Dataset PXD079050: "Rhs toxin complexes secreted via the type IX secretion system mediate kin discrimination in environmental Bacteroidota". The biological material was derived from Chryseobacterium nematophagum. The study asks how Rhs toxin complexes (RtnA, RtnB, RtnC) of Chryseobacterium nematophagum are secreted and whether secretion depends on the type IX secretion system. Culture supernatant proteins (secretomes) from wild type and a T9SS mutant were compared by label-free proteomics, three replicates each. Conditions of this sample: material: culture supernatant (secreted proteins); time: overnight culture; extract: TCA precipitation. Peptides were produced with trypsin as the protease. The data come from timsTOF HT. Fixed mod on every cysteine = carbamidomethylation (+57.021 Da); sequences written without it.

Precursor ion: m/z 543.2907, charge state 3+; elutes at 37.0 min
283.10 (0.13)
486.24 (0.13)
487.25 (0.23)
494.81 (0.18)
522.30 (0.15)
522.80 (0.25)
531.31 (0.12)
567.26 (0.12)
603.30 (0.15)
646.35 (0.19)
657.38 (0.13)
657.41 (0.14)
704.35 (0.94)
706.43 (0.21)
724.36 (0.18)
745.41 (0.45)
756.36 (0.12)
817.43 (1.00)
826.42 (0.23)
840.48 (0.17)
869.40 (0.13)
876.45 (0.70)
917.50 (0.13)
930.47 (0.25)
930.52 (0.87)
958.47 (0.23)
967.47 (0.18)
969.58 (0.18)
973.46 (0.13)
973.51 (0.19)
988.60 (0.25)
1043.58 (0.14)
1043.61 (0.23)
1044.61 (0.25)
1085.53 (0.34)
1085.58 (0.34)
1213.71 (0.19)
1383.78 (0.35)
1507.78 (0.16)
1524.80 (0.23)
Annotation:
603.30  y4
704.35  y5
817.43  y6
930.52  y7
1043.61  y8
522.30  y8++
1213.71  y10
283.10  b3-H2O
1044.61  y8 iso1
Ranking:
1) NEGNAVLLITHYQR: 90%
Mods: none
Elemental formula: C71H114N22O22
Precursor mass error: +1.5 ppm
Intensity explained: 37%
From protein: Fe-S cluster assembly ATPase SufC (sufC, A0A3M7TCE6)
Protein's organism: Chryseobacterium nematophagum
Observed mass: 1626.850 Da